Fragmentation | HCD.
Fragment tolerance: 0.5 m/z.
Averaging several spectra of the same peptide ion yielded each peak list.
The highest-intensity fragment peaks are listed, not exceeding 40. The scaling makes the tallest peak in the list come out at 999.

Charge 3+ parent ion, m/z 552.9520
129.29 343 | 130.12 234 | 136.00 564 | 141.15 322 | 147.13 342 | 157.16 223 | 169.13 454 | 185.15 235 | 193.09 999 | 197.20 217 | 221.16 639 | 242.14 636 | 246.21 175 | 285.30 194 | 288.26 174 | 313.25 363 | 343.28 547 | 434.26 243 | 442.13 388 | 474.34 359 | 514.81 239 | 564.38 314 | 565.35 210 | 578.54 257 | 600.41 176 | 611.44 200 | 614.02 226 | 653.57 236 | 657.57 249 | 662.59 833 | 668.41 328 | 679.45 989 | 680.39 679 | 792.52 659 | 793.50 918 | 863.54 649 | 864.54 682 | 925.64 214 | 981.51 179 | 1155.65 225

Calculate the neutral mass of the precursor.
The value is 1655.834 Da, the product of (m/z − 1.00728) and 3.

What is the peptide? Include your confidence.
GYLPATESNLHMPVK, probability 0.99

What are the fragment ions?
m/z 129.29: y1-H2O
m/z 136.00: imm. Y
m/z 147.13: y1
m/z 193.09: a2
m/z 221.16: b2
m/z 246.21: y2
m/z 343.28: y3
m/z 442.13: y12^3
m/z 474.34: y4
m/z 514.81: b10-H2O^2
m/z 578.54: y10^2
m/z 611.44: y5
m/z 614.02: y11^2
m/z 653.57: y12-H2O^2
m/z 662.59: y12^2
m/z 925.64: y8
m/z 1155.65: y10

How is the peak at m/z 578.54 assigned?
At m/z 578.54 the ion is y10^2, which denotes the last 10 residues (TESNLHMPVK), charge 2+.

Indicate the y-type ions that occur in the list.
y1, y2, y3, y4, y5, y8, y10, y11 and y12.

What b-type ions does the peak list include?
b2.

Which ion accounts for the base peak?
The ion a2 gives the peak at m/z 193.09; it corresponds to the first 2 residues (GY), charge 1+, minus CO.